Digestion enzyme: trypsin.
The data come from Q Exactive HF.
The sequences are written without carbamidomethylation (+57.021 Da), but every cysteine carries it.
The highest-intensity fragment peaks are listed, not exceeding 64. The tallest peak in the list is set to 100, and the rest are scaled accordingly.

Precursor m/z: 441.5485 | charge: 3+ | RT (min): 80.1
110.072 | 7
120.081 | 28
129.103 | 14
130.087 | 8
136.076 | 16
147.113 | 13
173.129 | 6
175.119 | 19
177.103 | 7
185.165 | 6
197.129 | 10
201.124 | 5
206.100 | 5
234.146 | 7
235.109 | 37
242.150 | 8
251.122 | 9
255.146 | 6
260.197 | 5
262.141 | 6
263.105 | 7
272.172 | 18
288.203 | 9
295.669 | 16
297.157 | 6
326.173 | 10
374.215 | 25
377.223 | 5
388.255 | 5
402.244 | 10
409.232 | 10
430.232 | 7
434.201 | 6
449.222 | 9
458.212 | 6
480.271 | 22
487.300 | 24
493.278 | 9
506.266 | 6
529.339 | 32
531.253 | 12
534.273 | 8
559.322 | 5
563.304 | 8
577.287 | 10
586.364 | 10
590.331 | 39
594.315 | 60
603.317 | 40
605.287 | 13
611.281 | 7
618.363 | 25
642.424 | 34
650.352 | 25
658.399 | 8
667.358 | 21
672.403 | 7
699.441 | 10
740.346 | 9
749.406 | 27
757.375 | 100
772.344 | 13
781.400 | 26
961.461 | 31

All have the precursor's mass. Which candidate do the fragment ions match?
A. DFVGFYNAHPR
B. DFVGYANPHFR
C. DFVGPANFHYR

It is A, DFVGFYNAHPR. How many b and y ions match? 8 for A, 3 for B and 3 for C.

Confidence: 0.99
Peaks accounted for:
y1: 175.119
y2: 272.172
y3: 409.232
y4: 480.271
y5: 594.315
y6: 757.375
y8: 961.461
b2: 263.105
y2-NH3: 255.146
y5-NH3: 577.287
y6-NH3: 740.346
a2: 235.109
immonium H: 110.072
immonium F: 120.081
immonium Y: 136.076